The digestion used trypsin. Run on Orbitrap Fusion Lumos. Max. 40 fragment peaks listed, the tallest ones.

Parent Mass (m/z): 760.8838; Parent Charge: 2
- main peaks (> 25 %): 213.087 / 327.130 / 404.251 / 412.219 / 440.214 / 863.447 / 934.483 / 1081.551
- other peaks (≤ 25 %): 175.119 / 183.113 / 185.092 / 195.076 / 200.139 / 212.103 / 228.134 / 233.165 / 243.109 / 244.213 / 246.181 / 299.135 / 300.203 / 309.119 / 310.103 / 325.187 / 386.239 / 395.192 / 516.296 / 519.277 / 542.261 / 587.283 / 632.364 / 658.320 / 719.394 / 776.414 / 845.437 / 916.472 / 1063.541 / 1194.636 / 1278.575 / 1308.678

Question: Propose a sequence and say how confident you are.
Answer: DPNIFASGSLDGTVK (confident, 99%)

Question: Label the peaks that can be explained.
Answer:
  185.09 a2
  195.08 b2-H2O
  200.14 int NI-CO
  212.10 int PN
  213.09 b2
  228.13 int NI
  246.18 y2
  299.14 a3
  309.12 b3-H2O
  310.10 b3-NH3
  325.19 int PNI
  327.13 b3
  386.24 y4-H2O
  404.25 y4
  412.22 a4
  440.21 b4
  519.28 y5
  587.28 b5
  632.36 y6
  658.32 b6
  719.39 y7
  776.41 y8
  845.44 y9-H2O
  863.45 y9
  916.47 y10-H2O
  934.48 y10
  1063.54 y11-H2O
  1081.55 y11
  1194.64 y12
  1308.68 y13